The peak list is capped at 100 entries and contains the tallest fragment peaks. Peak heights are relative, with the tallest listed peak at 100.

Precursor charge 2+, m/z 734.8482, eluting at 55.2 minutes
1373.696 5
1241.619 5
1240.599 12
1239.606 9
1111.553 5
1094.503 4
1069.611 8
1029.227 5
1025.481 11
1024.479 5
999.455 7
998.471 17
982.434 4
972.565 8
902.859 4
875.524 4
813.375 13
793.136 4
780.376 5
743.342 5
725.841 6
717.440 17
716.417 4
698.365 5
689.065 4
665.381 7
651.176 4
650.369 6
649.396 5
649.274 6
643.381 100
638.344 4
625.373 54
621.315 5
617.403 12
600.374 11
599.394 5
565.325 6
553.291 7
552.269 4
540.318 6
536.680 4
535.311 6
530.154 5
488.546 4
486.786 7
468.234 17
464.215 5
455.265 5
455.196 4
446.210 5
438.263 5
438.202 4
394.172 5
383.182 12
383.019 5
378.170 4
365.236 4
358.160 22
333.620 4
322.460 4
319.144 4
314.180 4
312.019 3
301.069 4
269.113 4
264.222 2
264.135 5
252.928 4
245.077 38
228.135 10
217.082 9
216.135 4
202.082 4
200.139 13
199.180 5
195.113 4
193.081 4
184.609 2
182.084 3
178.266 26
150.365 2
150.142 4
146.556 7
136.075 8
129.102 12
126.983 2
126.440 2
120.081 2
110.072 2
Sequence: DELINAAKGSSNSY
Confidence: probable, 90%
Modified residues: none
Molecular formula: C61H97N17O25
Monoisotopic mass: 1467.6842 Da
Mass error: -1.6 ppm
Explained intensity: 17%
Precursor neutral mass: 1467.682 Da
Residues the ladder does not order: D1-E2, N5-A6, A7-N12
Annotation: y(1)+ = 182.084; y(2)+ = 269.113; y(8)+ = 813.375; y(10)+ = 998.471; y(11)+ = 1111.553; b(2)+ = 245.077; b(3)+ = 358.160; y(11)-NH3+ = 1094.503; a(2)+ = 217.082; parent-H2O++ = 725.841; imm Y = 136.075

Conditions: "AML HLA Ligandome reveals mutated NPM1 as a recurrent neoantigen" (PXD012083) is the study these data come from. The material is from Homo sapiens. Recorded for this sample: clinical group: acute myeloid leukemia; extract: HLA-bound peptides (immunoprecipitation). The peptides went into the measurement without being digested by a protease. Fragmented using HCD.